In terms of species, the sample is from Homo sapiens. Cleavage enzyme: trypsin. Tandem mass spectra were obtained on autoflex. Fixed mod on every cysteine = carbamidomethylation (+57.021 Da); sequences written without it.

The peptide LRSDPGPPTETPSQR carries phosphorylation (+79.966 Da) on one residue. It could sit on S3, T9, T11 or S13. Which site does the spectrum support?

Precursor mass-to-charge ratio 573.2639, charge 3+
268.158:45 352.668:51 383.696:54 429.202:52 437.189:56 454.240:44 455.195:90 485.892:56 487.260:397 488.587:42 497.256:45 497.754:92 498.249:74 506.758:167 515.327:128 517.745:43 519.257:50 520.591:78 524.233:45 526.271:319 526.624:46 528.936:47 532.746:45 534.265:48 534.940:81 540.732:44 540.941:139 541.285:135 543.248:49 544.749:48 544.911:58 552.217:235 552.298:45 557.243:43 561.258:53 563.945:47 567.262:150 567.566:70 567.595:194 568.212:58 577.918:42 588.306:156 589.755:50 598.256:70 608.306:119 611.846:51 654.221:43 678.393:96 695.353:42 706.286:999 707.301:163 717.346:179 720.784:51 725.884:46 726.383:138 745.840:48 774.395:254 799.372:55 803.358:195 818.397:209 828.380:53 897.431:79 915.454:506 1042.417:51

The site turns out to be S3: LRS[+79.9663]DPGPPTETPSQR. The ions b4 at 552.217, b6 at 706.286 and y8 at 915.454 fit S3 and not T9. What is seen for b4 at 552.217, b6 at 706.286 and y8 at 915.454 fits S3 and does not fit T11. S3 fits y4 at 487.260, b6 at 706.286 and y8 at 915.454; the alternative, S13, fails to.

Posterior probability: 99%
Peak identities:
- b6, 706.286
- y8, 915.454
- y4, 487.260
- y10-H2O^2, 526.271
- b4, 552.217
- y7, 818.397
- b7, 803.358
- precursor-NH3^3, 567.595
- y6, 717.346
- y9^2, 506.758
- y5, 588.306
- precursor-H2O^3, 567.262
- b6-H3PO4, 608.306
- y9-H2O^2, 497.754
- y8-H2O, 897.431
- y9-NH3^2, 498.249
- b3, 437.189
- b4-H3PO4, 454.240
- b10-NH3^2, 557.243